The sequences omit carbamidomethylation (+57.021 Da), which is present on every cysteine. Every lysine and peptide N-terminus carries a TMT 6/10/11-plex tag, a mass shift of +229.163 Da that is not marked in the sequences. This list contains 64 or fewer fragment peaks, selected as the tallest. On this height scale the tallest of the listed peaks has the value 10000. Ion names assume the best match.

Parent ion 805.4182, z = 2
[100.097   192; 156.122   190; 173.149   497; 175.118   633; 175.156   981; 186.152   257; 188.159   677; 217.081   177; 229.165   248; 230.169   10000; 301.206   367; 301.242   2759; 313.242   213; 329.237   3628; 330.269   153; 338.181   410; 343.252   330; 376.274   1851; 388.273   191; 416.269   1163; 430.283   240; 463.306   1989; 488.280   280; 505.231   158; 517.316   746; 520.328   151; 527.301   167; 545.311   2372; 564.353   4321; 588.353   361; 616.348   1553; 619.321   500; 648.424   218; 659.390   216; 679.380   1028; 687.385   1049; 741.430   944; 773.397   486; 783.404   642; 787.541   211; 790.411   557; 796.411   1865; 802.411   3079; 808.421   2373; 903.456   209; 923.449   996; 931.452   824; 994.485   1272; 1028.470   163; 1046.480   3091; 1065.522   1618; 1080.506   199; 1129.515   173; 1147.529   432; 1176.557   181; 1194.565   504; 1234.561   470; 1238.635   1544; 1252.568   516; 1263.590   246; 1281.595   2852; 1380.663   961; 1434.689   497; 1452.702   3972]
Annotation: y1 +K 376.274 | y2 +S 463.306 | y3 +T 564.353 | y4 +D 679.380 | y5 +E 808.421 | y6 +D 923.449 | y7 +A 994.485 | y8 +A 1065.522 | y9 +E 1194.565 | y10 +S 1281.595 | b1 +V 329.237 | b2 +S 416.269 | b3 +E 545.311 | b4 +A 616.348 | b5 +A 687.385 | b6 +D 802.411 | b7 +E 931.452 | b8 +D 1046.480 | b9 +T 1147.529 | b10 +S 1234.561 | y5-18 790.411 | y9-18 1176.557 | y10-18 1263.590 | b3-18 527.301 | b8-18 1028.470 | b9-18 1129.515 | a1 301.242 | a2 388.273 | a3 517.316 | a4 588.353 | a5 659.390 | a7 903.456 | prec-18^2 796.411 | internal-SE 217.081 | cleaved tag 230.169
Sequence: VSEAADEDTSK - 0.99
Modified residues: only the fixed ones
Formula: C61[13C]8H114N14[15N]2O27
Monoisotopic mass: 1608.8248 Da
Share of listed intensity explained: 77%
Source protein: ZP domain-containing protein (NEMVEDRAFT_v1g245219, A7SGZ6)
Protein's organism: Nematostella vectensis
Neutral mass: 1608.822 Da

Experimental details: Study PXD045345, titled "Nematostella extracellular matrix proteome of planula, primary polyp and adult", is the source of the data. Sample organism: Nematostella vectensis. Sample details: material: decellularized mesoglea (extracellular matrix). The peptides come from proteins digested with trypsin. The spectra were recorded on Q Exactive.